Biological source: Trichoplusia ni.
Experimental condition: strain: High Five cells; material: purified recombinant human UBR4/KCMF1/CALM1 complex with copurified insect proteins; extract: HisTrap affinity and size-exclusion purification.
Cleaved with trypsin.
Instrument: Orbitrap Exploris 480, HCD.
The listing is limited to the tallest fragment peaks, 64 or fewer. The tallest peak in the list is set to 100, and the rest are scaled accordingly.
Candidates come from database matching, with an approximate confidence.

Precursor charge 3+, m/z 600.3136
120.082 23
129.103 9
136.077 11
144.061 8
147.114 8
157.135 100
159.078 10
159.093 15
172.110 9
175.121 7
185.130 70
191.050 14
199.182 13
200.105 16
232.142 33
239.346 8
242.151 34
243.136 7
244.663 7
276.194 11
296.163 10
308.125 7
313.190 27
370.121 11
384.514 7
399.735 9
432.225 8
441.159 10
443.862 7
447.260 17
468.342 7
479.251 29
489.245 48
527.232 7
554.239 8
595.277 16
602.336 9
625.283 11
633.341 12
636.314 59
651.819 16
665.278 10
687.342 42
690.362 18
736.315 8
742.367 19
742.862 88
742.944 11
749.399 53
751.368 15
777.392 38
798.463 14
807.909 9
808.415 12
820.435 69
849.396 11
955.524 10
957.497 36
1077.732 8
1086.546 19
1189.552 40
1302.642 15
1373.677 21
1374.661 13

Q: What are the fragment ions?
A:
mz,ion
175.121,y1 +R
232.142,y2 +G
432.225,y4 +AE
489.245,y5 +G
636.314,y6 +F
749.399,y7 +L
820.435,y8 +A
957.497,y9 +H
479.251,y9^2+
1086.546,y10 +E
1189.552,y11 +C
595.277,y11^2+
1302.642,y12 +I
651.819,y12^2+
1373.677,y13 +A
687.342,y13^2+
751.368,y14^2+ +Q
807.909,y15^2+ +I
185.130,b2 +AL
742.367,y14-H2O^2+
742.862,y14-NH3^2+
157.135,a2
172.110,internal QA-CO
200.105,internal QA
242.151,internal IQ
313.190,internal IQA
370.121,internal CEH
441.159,internal CEHA
120.082,imm. F
808.415,y15^2+ isotope

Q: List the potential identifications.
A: ALIQAICEHALFGAEGR
Confidence: 99%
Close rivals: none

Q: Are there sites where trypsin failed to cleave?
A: Missed sites: 0.

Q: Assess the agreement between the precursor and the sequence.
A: The m/z should be 600.3138 in theory, so the error is -0.3 ppm.

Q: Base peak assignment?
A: The signal at m/z 157.135 corresponds to a2, namely the first 2 residues (AL), charge 1+, minus CO.